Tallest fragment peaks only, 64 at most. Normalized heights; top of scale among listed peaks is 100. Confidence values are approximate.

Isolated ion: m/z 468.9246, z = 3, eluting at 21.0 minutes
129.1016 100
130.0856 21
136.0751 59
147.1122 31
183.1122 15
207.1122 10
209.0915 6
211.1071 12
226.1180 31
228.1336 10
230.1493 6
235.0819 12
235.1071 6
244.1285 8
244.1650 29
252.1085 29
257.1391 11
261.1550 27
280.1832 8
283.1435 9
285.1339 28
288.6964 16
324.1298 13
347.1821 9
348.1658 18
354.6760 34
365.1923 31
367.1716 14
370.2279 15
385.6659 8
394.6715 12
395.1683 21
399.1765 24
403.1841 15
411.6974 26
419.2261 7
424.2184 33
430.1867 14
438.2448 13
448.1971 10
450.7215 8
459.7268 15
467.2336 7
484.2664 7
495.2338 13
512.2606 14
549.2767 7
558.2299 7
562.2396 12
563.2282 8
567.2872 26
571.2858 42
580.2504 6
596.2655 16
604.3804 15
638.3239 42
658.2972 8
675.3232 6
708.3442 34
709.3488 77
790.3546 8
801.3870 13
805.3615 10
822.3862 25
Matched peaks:
147.1122 → y1
244.1650 → y2
438.2448 → y4
567.2872 → y5
638.3239 → y6
801.3870 → y7
129.1016 → b2^2+
604.3804 → b5
484.2664 → b8^2+
130.0856 → y1-NH3
549.2767 → y5-H2O
324.1298 → internal EGH
395.1683 → internal AEGH
419.2261 → internal LAYA
136.0751 → imm. Y
Proposed peptide: KKYLAYAEGHPK
Confidence: high
Elemental formula: C66H101N17O17; Monoisotopic mass: 1403.7561 Da; Precursor error: -3.0 ppm; Cleavages seen: 7 of 11; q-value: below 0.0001; Protein match: Hypothetical lipoprotein (Fjoh_4343, A5FBR6); Residues: 177-188; Species: Flavobacterium johnsoniae; Residues whose order the peaks leave open: Y3-A5, G9-H10
Probably co-isolated: INHFYNK, charge 2, m/z 468.24; its peaks: b2 228.1336, y2 261.1550, b3 365.1923, y3 424.2184, b4 512.2606, y4 571.2858, b5 675.3232, y5 708.3442, y6 822.3862

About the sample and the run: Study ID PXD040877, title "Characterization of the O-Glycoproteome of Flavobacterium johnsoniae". The biological material was derived from Flavobacterium johnsoniae UW101. Sample details: strain: UW101; extract: SDS-PAGE gel bands, trypsin digest. The digesting enzyme was trypsin. Note that the instrument was Orbitrap Fusion Lumos.